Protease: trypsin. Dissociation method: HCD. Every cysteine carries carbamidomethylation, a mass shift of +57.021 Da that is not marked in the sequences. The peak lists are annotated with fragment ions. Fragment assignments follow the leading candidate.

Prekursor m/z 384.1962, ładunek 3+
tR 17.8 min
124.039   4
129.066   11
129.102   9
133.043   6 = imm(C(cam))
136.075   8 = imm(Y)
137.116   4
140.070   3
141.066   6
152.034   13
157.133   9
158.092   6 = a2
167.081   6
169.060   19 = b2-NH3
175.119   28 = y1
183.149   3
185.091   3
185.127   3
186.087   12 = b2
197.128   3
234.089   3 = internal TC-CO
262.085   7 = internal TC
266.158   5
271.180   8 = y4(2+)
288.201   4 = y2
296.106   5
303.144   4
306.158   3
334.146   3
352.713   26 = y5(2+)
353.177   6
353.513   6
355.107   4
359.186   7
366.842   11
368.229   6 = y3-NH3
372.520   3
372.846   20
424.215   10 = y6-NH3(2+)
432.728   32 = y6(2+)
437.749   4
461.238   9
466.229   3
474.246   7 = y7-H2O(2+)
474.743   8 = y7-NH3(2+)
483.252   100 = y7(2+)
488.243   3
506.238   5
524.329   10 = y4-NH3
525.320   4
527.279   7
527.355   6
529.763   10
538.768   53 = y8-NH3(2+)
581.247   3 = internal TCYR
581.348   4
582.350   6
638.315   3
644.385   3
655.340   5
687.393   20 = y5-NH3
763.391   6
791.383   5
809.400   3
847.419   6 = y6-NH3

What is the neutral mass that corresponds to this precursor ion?
1149.567 Da, from (m/z − 1.00728) × 3.

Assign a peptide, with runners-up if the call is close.
GQTCYRPLR
ID confidence: 99%

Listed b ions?
b2.

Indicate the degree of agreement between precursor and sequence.
A theoretical m/z of 384.1977 puts the error at -3.9 ppm.